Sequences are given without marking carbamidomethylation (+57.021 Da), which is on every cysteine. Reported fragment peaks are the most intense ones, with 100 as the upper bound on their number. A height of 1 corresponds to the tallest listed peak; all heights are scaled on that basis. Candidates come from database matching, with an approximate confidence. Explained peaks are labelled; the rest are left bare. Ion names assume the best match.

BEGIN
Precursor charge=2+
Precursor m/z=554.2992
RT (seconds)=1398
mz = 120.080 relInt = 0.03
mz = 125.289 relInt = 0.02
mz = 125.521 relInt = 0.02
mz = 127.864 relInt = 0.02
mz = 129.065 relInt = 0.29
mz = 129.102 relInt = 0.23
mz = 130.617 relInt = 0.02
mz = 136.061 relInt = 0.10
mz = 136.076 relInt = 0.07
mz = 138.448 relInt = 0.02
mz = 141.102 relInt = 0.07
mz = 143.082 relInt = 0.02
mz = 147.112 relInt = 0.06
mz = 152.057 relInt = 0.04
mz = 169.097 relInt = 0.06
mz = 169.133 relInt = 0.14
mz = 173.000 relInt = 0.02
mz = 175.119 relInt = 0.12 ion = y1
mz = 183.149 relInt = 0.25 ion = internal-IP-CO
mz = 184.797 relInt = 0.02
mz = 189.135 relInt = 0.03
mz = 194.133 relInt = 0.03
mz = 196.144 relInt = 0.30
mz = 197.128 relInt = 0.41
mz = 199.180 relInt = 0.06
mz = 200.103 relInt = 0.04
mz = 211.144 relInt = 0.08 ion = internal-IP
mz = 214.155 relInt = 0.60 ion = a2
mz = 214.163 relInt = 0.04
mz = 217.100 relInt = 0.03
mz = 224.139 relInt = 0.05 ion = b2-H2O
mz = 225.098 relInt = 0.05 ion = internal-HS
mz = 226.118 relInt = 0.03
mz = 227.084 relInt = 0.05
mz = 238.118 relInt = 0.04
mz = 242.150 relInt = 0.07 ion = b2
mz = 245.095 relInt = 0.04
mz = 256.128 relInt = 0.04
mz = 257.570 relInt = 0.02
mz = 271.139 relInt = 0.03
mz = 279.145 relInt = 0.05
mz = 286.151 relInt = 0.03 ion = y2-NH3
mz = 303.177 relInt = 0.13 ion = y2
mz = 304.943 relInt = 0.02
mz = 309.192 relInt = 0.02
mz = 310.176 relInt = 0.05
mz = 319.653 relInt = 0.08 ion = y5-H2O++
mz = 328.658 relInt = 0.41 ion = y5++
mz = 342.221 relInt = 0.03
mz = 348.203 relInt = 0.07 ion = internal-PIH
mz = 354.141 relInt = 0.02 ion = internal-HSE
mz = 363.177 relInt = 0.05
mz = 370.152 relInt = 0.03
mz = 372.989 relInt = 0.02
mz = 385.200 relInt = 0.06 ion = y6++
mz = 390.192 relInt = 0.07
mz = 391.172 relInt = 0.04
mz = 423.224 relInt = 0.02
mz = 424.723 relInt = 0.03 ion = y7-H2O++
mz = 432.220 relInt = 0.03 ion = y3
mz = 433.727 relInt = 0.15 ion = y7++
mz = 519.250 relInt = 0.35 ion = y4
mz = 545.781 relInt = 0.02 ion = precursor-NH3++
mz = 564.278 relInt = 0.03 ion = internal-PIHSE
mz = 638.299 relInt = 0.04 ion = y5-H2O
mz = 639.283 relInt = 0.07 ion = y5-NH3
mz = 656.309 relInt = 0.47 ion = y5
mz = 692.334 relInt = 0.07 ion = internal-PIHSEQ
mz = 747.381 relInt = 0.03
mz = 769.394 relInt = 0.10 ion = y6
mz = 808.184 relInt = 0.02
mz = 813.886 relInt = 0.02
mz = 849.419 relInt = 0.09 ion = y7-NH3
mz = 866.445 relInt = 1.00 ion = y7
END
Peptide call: QIPIHSEQR
Est. probability: 0.99
Mods: none
Molecular formula: C47H78N16O15
Intensity explained: 60%
Backbone bonds with an ion: 7 of 8
From protein: Zinc phosphodiesterase ELAC protein 2 (ELAC2, Q9BQ52)
Organism: Homo sapiens
Observed mass: 1106.584 Da
Residues the ladder does not order: Q1-I2

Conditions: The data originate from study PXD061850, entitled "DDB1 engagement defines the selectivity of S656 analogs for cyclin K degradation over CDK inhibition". Sample origin: Homo sapiens. The peptides result from digestion with trypsin. Instrument used: Q Exactive HF. Fragmentation used: HCD.